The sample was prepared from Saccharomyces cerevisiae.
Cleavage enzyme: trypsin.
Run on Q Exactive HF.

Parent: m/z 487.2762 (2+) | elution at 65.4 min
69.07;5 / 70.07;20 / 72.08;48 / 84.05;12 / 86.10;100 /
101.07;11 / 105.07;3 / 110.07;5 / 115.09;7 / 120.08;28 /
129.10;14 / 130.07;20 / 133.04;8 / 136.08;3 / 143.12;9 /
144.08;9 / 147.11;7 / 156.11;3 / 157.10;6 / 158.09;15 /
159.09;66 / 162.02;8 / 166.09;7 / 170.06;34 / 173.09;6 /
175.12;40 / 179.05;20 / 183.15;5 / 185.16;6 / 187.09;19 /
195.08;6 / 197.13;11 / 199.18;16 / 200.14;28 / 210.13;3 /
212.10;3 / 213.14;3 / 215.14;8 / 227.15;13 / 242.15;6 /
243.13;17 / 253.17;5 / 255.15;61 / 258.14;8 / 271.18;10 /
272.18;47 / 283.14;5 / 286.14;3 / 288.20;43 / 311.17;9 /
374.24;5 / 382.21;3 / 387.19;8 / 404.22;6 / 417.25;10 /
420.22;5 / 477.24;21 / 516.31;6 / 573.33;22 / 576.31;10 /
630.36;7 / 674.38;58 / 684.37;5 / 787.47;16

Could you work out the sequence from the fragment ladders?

For precursor m/z 487.2762 and charge 2+: neutral mass 972.538 Da.

y series read C-terminus first; origin at water plus a proton (19.018):
y1 175.12: +156.10 = R
y2 288.20: +113.08 = L/I
y3 417.25: +129.05 = E
y5 674.38: +257.13 = a gap (could be A + W, or E + K, or R + T, in either order)
y6 787.47: +113.09 = L/I
The last y ion falls 186.08 short of MH+, which corresponds to W

Together the steps give WL<gap 257.13>ELR, with each open stretch written as its mass. L stands for leucine or isoleucine, which have the same mass.

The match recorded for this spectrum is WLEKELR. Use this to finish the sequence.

EK accounts for the 257.13 gap (calc. 257.138).
Total: 972.539 Da calculated, 972.538 Da from the precursor.

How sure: 0.98
Fragment matches:
- 175.12: y1
- 288.20: y2
- 417.25: y3
- 674.38: y5
- 787.47: y6
- 158.09: y1-NH3
- 271.18: y2-NH3
- 272.18: a2
- 387.19: EKE internal
- 84.05: immonium E-H2O
- 86.10: immonium L/I
- 159.09: immonium W